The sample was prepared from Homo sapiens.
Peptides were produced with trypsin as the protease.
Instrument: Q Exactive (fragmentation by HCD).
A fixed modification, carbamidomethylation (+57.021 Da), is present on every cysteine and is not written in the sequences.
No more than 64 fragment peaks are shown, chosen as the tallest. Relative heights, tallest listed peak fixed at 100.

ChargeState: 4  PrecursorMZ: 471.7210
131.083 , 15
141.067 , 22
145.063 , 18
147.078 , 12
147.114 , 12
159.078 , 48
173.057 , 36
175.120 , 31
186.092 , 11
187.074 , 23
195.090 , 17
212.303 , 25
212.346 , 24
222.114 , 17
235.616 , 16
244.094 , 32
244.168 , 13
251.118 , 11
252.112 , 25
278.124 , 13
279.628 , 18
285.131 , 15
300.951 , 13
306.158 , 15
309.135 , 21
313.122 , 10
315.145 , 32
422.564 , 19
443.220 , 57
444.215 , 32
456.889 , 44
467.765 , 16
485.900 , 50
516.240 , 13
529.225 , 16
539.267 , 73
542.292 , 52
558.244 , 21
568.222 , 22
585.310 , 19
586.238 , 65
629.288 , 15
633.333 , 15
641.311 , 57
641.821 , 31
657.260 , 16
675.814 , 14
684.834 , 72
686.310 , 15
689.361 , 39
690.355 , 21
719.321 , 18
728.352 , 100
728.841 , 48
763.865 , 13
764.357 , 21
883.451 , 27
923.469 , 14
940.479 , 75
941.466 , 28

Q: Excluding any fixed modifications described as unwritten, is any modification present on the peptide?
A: No reportable modification.

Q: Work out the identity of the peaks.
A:
175.120	y1+ +R
306.158	y2+ +M
443.220	y3+ +H
222.114	y3++
542.292	y4+ +V
689.361	y5+ +F
883.451	y7+ +GH
940.479	y8+ +G
539.267	y9++ +H
641.311	y11++ +GF
684.834	y12++ +S
456.889	y12+++
728.352	y13++ +S
485.900	y13+++
763.865	y14++ +A
186.092	b3+ +GGA
675.814	y12-H2O++
131.083	int. AS-CO
141.067	int. AS-H2O
145.063	int. SG
159.078	int. AS
173.057	int. GD
187.074	int. DA
195.090	int. HG
244.094	int. AGD
252.112	int. HGG

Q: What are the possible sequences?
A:
1) GGAGDASSGFHGGHFVHMR 99%

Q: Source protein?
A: Heterogeneous nuclear ribonucleoprotein H3 (HNRNPH3, P31942), residues 182 to 200.

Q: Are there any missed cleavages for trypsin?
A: None.

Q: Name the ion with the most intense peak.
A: m/z 728.352 is due to y13++, that is, the last 13 residues (SSGFHGGHFVHMR), charge 2+.

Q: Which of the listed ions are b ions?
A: b3.